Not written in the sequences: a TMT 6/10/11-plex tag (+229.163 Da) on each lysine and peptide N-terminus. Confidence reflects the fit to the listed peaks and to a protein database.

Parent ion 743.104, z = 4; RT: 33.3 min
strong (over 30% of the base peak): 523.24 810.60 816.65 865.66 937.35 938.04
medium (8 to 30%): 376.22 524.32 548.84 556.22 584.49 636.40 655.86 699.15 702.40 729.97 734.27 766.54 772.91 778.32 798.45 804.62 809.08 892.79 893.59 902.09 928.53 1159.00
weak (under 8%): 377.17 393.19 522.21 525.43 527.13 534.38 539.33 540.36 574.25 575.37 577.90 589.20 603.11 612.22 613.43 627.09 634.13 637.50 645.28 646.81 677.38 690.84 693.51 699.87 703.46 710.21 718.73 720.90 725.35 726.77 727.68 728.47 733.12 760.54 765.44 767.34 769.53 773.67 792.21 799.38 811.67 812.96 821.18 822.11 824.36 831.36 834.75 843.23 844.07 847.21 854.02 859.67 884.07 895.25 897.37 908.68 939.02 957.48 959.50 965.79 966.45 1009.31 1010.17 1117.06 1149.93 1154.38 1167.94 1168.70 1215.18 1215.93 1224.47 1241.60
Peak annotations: 376.22 -> y1+, 523.24 -> y2+, 636.40 -> y3+, 548.84 -> y8++, 584.49 -> y9++, 778.32 -> y14++, 393.19 -> b1+, 1154.38 -> b9+, 1241.60 -> b10+, 809.08 -> b15++, 902.09 -> b17++, 937.35 -> b18++, 892.79 -> b17-H2O++, 928.53 -> b18-H2O++, 377.17 -> y1+ 13C, 524.32 -> y2+ 13C, 637.50 -> y3+ 13C
Best match: YSQGDDDGSSSSGGSSVAGSQSTLFK (99%)
Modified residues: only the fixed ones
Formula: C117[13C]8H195N31[15N]2O50
Backbone bonds with an ion: 10 of 25
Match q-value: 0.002
From protein: SUN domain-containing protein 2 (SUN2, Q9UH99)
Location: 11-36
Protein's organism: Homo sapiens
Stretches of unproven order: S2-S9, G13-S15, S16-V17, G19-T23

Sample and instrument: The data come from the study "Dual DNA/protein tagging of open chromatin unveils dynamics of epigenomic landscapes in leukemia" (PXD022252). The sample comes from Homo sapiens. Biotin-labelled nuclear lysates enriched on streptavidin beads, on-bead LysC/trypsin digestion, TMT labelling, pooling, basic reversed-phase fractionation into 24 fractions; nanoLC on Accucore C18, Orbitrap Fusion with SPS-MS3 TMT quantification. Conditions of this sample: material: nuclear lysate; extract: streptavidin enrichment of biotin-tagged chromatin proteins. Digestion: trypsin. The mass spectrometer used was LTQ Orbitrap, with CID as the fragmentation method. Fragment tolerance: 0.5 m/z.